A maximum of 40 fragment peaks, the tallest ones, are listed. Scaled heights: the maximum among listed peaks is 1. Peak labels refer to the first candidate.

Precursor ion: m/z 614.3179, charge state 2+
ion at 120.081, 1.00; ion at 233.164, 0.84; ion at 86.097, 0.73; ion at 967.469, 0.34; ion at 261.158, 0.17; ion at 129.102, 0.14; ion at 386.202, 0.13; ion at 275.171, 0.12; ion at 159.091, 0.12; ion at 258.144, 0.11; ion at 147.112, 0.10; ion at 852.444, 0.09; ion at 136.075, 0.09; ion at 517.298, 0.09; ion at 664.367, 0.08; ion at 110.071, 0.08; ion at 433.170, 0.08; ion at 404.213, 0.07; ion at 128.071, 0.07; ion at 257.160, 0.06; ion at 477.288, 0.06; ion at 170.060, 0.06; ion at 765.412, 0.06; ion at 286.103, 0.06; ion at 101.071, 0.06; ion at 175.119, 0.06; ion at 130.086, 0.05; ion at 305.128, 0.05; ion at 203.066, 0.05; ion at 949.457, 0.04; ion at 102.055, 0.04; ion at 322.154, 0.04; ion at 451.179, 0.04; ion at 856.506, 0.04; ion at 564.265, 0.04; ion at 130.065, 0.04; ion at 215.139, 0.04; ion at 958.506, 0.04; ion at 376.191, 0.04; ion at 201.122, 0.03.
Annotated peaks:
* 120.081 = immonium F
* 233.164 = a2
* 86.097 = immonium L/I
* 967.469 = y8
* 261.158 = b2
* 129.102 = y1-H2O
* 386.202 = y3-H2O
* 275.171 = y2
* 258.144 = y2-NH3
* 147.112 = y1
* 852.444 = y7
* 517.298 = y4
* 664.367 = y5
* 404.213 = y3
* 257.160 = y2-H2O
* 765.412 = y6
* 101.071 = immonium Q
* 130.086 = y1-NH3
* 203.066 = int N[+0.9840]S
* 949.457 = y8-H2O
* 102.055 = immonium E
* 451.179 = int N[+0.9840]STF
* 564.265 = b5
Proposed sequence: FIN[+0.9840]STFLEQK (confident, 99%)
PTMs: deamidation on N3 | Calculated monoisotopic mass: 1226.6183 Da | Intensity explained: 82% | Backbone bonds with an ion: 8 of 9 | Protein match: Synaptic vesicle glycoprotein 2B (Sv2b, Q8BG39) | Residues: 514-523 | Taxon: Mus musculus

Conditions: The sample derives from Mus musculus. Recorded for this sample: genotype: wild type. The enzyme used for digestion was trypsin. Spectra were recorded on Q Exactive Plus using HCD fragmentation.